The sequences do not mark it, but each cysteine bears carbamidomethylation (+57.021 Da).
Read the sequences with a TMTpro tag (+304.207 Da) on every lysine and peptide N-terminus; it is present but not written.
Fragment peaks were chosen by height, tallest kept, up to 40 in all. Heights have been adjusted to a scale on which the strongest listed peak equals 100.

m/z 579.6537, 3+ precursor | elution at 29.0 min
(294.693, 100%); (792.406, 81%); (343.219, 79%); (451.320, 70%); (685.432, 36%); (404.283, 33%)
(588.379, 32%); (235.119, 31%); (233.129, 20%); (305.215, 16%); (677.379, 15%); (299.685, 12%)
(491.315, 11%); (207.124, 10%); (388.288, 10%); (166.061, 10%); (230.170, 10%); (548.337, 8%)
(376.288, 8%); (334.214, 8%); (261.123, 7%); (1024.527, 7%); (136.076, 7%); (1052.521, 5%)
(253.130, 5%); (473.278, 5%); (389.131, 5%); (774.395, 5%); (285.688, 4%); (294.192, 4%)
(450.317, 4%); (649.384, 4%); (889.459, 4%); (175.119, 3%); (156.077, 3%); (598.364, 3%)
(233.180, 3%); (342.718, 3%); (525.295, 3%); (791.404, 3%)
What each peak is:
451.320 y1 +K
588.379 y2 +H
294.693 y2++
685.432 y3 +P
343.219 y3++
473.278 y5++ +PY
404.283 b1 +V
491.315 b2 +S
548.337 b3 +G
677.379 b4 +E
792.406 b5 +D
889.459 b6 +P
1052.521 b7 +Y
774.395 b5-H2O
376.288 a1
649.384 a4
1024.527 a7
207.124 PH-CO internal
233.129 PY-CO internal
235.119 PH internal
261.123 PY internal
389.131 SGED internal
136.076 imm. Y
305.215 tag ion
Top candidate: VSGEDPYPHK, probability 99%
Elemental formula: C66[13C]14H123N15[15N]4O23
Calculated mass: 1735.9390 Da
Precursor error: +0.1 ppm
Matched intensity: 87%
Precursor neutral mass: 1735.939 Da
Residues whose order the peaks leave open: none

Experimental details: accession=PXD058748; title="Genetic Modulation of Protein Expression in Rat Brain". The sample was obtained from Rattus norvegicus. Sample details: material: whole brain. Protease: trypsin. Instrument used: Orbitrap Fusion. Fragmentation used: HCD.